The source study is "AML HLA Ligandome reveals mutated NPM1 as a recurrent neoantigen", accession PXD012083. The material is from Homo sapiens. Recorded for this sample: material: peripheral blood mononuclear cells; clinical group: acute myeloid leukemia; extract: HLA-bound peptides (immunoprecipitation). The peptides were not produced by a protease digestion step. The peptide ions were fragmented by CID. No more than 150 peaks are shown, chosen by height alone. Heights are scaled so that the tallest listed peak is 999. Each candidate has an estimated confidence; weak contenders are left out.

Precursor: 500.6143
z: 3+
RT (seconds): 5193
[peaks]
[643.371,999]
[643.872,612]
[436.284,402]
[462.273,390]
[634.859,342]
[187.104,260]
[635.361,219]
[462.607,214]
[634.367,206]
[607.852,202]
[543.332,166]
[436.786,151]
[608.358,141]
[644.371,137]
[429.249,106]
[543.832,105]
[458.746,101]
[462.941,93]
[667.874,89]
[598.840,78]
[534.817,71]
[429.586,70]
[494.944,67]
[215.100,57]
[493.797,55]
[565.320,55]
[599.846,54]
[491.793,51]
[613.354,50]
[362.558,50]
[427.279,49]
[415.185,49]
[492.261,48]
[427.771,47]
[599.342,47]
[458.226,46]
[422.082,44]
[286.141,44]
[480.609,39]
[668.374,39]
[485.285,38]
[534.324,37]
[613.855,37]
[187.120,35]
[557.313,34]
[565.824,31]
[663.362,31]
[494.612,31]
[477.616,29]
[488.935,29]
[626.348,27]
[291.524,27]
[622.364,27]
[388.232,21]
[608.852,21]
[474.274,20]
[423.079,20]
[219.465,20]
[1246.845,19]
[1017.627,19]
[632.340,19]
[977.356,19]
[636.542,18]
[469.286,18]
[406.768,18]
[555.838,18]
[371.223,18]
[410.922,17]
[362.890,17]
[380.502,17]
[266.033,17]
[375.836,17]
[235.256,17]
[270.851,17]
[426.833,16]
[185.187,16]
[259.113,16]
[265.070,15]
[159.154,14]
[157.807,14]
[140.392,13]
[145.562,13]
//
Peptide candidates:
1. DVAEVDTVRRALR | secure, 99%
Mods: none
Mass error: -0.3 ppm
Backbone bonds with an ion: 7 of 12
Precursor neutral mass: 1498.821 Da
Order taken from the database: T7-L12
Fragment assignments: 436.284 -> y7++, 493.797 -> y8++, 543.332 -> y9++, 607.852 -> y10++, 643.371 -> y11++, 429.249 -> y11+++, 462.273 -> y12+++, 215.100 -> b2, 286.141 -> b3, 415.185 -> b4, 663.362 -> b12++, 427.279 -> y7-H2O++, 427.771 -> y7-NH3++, 485.285 -> y8-NH3++, 534.324 -> y9-H2O++, 534.817 -> y9-NH3++, 634.367 -> y11-H2O++, 634.859 -> y11-NH3++, 494.612 -> prec-H2O+++, 494.944 -> prec-NH3+++, 429.586 -> y11+++ isotope, 436.786 -> y7++ isotope, 462.607 -> y12+++ isotope, 462.941 -> y12+++ 2nd isotope, 543.832 -> y9++ isotope, 608.358 -> y10++ isotope, 635.361 -> y11-NH3++ isotope, 643.872 -> y11++ isotope, 644.371 -> y11++ 2nd isotope